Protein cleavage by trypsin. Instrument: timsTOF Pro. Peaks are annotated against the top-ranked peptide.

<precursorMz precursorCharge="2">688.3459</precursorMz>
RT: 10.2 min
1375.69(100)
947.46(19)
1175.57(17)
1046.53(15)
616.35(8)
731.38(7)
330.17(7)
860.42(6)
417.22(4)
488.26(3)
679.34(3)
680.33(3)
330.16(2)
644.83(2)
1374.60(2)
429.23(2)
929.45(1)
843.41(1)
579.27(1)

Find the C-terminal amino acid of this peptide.
R, that is, arginine.

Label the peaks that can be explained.
ion	m/z
y3 +NQR	417.22
y4 +A	488.26
y5 +K	616.35
y6 +D	731.38
y7 +E	860.42
y8 +S	947.46
y9 +V	1046.53
y10 +E	1175.57
y11²⁺ +L	644.83
b3 +SLE	330.17
b4 +V	429.23
y7-NH3	843.41
y8-H2O	929.45
parent-H2O²⁺	679.34
parent	1375.69

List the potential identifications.
SLEVSEDKANQR, 0.99